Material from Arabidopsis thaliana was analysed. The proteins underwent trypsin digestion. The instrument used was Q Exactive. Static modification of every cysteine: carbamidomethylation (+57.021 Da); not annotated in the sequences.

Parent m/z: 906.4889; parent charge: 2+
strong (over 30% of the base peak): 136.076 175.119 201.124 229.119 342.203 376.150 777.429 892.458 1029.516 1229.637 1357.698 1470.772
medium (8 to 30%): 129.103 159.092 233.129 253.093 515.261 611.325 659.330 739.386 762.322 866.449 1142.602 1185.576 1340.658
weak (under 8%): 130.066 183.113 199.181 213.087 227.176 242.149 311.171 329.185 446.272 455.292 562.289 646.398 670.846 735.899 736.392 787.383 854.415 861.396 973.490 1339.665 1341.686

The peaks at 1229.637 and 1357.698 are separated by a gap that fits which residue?
The two peaks differ by 128.061; this matches glutamine (Q), residue mass 128.059.

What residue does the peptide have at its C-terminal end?
Arginine (R)

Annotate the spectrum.
229.119: b2+, 1029.516: y9+, 201.124: a2+, 342.203: b3+, 1229.637: y11+, 777.429: y7+, 892.458: y8+, 175.119: y1+, 1357.698: y12+, 1470.772: y13+, 1142.602: y10+, 515.261: y9++, 1340.658: y12-NH3+, 253.093: internal HD, 646.398: y6+, 311.171: internal LQS-H2O, 446.272: y4+, 242.149: internal LQ, 735.899: y13++, 329.185: internal LQS, 199.181: internal LI-CO, 227.176: internal LI, 1339.665: y12-H2O+, 455.292: b4+

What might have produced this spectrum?
DLILQSLHDMSLSALR
ID confidence: 99%

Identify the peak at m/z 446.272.
m/z 446.272 corresponds to y4+, i.e. the last 4 residues (SALR), charge 1+.

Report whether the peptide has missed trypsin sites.
No missed sites.